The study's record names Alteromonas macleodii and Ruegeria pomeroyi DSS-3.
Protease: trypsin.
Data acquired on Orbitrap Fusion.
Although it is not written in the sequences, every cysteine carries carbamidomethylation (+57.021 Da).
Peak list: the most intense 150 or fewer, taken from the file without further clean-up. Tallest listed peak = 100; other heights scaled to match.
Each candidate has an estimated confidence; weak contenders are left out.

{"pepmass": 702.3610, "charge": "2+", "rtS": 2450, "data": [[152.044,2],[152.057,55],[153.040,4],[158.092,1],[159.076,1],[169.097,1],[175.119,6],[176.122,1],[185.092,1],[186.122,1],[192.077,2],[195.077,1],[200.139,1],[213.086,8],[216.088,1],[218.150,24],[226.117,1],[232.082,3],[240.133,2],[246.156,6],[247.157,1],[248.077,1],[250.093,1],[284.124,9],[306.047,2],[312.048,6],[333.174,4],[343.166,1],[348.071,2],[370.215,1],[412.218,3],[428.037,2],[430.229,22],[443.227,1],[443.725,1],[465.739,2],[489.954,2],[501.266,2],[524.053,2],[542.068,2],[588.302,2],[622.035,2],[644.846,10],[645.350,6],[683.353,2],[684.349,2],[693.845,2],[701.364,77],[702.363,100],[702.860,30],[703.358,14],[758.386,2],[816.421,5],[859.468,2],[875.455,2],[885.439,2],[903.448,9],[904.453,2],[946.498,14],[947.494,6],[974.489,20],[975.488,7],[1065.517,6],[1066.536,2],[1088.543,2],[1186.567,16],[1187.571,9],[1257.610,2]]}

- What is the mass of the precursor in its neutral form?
  It is 1402.707 Da, since (m/z − 1.00728) × 2 gives that value.

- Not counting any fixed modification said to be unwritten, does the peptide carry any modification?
  No, none to report.

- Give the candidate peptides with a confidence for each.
  1. DARGTTTLSAPDAK [confident]

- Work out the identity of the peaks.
  159.08 -> a2+, 169.10 -> int. AP, 185.09 -> int. PD-CO, 200.14 -> y2-H2O+, 213.09 -> int. PD, 218.15 -> y2+, 284.12 -> int. APD, 333.17 -> y3+, 412.22 -> y4-H2O+, 430.23 -> y4+, 443.23 -> b9-H2O++, 443.73 -> b9-H2O++ 13C, 501.27 -> y5+, 588.30 -> y6+, 644.85 -> y13++, 645.35 -> y13++ 13C, 693.85 -> precursor-NH3++, 702.36 -> precursor++, 702.86 -> precursor++ 13C, 703.36 -> precursor++ 13C2, 816.42 -> b8+, 875.46 -> a9+, 885.44 -> b9-H2O+, 903.45 -> b9+, 904.45 -> b9+ 13C, 946.50 -> a10+, 947.49 -> a10+ 13C, 974.49 -> b10+, 975.49 -> b10+ 13C, 1186.57 -> b12+, 1187.57 -> b12+ 13C, 1257.61 -> b13+

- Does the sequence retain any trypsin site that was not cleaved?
  The number of missed sites is 1: after R3.

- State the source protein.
  Large ribosomal subunit protein bL35 (rpmI, Q5LMG4, Ruegeria pomeroyi), residues 43 to 56.